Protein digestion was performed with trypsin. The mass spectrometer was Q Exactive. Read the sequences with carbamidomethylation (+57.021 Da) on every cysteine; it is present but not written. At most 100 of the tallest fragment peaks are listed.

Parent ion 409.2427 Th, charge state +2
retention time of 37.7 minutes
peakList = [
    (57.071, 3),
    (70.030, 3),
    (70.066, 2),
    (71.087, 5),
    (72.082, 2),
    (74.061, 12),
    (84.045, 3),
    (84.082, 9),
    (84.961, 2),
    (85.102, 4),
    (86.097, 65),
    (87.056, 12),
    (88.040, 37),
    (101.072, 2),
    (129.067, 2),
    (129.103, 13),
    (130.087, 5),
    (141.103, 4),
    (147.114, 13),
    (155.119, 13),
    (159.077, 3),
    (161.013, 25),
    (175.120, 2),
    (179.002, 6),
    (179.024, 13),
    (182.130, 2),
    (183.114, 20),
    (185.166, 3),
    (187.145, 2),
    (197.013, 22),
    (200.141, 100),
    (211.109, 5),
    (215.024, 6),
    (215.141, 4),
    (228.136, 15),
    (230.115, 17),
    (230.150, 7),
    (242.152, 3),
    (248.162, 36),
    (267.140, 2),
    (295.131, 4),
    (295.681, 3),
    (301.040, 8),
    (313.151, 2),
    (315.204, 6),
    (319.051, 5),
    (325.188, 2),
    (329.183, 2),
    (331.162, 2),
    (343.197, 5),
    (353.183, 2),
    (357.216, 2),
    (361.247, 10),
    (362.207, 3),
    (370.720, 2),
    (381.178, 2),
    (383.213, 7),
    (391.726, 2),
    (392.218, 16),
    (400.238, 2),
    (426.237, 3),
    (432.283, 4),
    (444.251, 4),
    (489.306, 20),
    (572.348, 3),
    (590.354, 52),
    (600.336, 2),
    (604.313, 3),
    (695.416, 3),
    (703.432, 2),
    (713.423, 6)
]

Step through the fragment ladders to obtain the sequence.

For precursor m/z 409.2427 and charge 2+: neutral mass 816.471 Da.

The y ladder begins at 19.018 (water plus a proton) and is read from the C-terminus:
y1 147.114: +128.096 = K
y2 248.162: +101.048 = T
y3 361.247: +113.085 = L/I
y4 432.283: +71.036 = A
y5 489.306: +57.023 = G
y6 590.354: +101.048 = T
y7 703.432: +113.078 = L/I
MH+ exceeds the last y ion by 114.05, corresponding to N

b series, read from the N-terminus, starting from a proton (1.007):
b2 228.136: +227.129 = a gap, perhaps A + R, or L/I + N, or Q + V
b3 329.183: +101.047 = T

The peptide assignment is NLTGAITK, for which the calculated mass is 816.471 Da. Caveat: nothing in these steps tells L from I.

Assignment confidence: 0.99
Assignments: 74.061 = T immonium, 84.082 = K-NH3 immonium, 86.097 = L/I immonium, 87.056 = a1, 101.072 = GA-CO internal, 129.067 = GA internal, 129.103 = y1-H2O, 130.087 = y1-NH3, 147.114 = y1, 159.077 = TG internal, 187.145 = LT-CO internal, 200.141 = a2, 211.109 = b2-NH3, 215.141 = LT internal, 228.136 = b2, 230.115 = TGA internal, 230.150 = y2-H2O, 242.152 = GAI internal, 248.162 = y2, 295.681 = y6++, 329.183 = b3, 343.197 = LTGA internal, 361.247 = y3, 400.238 = precursor-H2O++, 432.283 = y4, 489.306 = y5, 572.348 = y6-H2O, 590.354 = y6, 703.432 = y7